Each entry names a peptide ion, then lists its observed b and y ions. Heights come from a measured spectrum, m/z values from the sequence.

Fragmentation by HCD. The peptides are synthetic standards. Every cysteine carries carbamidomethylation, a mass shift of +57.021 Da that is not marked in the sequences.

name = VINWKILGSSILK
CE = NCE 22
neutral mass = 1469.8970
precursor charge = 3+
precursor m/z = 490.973
213.160   140 b2; 327.203   20 b3; 359.229   20 y7^2+; 377.734   10 b6^2+; 434.276   10 b7^2+; 479.818   20 y9^2+; 572.858   60 y10^2+; 604.366   100 y6; 629.880   999 y11^2+; 641.377   20 b5
686.422   180 y12^2+; 717.451   50 y7; 754.461   40 b6; 830.535   30 y8; 958.630   10 y9

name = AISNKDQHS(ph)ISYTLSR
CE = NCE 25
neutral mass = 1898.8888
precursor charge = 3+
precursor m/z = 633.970
175.119   30 y1; 185.128   150 b2; 262.151   20 y2; 272.160   30 b3; 375.235   20 y3; 447.725   80 b8^2+; 476.283   60 y4; 531.224   60 b9^2+; 572.263   60 y9^2+; 629.325   220 b6
631.282   40 b11^2+; 636.293   100 y10^2+; 639.346   130 y5; 693.806   50 y11^2+; 726.378   210 y6; 757.384   30 b7; 757.854   40 y12^2+; 814.875   80 y13^2+; 839.462   80 y7; 858.391   999 y14^2+
914.933   20 y15^2+; 1006.461   70 y8

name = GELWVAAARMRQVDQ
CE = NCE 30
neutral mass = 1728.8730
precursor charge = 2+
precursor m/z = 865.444
147.076   40 y1; 187.071   10 b2; 262.103   30 y2; 300.155   40 b3; 486.235   50 b4; 585.303   20 b5; 621.332   40 b11^2+; 656.340   20 b6; 685.362   30 b12^2+; 715.870   20 y12^2+
734.896   30 b13^2+; 772.412   160 y13^2+; 776.372   20 y6; 792.409   999 b14^2+; 954.516   10 b9

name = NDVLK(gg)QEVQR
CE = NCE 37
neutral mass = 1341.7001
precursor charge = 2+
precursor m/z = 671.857
175.119   260 y1; 230.077   909 b2; 303.178   210 y2; 329.146   649 b3; 402.246   230 y3; 442.230   50 b4; 451.246   80 y6^2+; 507.788   50 y7^2+; 531.289   310 y4; 614.836   20 y9^2+
659.347   929 y5; 684.367   20 b5; 901.485   999 y6; 1014.569   979 y7; 1113.637   190 y8; 1228.664   30 y9

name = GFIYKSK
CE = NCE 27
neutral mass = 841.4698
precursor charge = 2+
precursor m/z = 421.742
147.113   130 y1; 205.097   410 b2; 234.145   210 y2; 318.181   100 b3; 319.697   250 y5^2+; 362.240   210 y3; 393.231   120 y6^2+; 525.303   959 y4; 638.387   999 y5; 696.372   100 b6
785.456   10 y6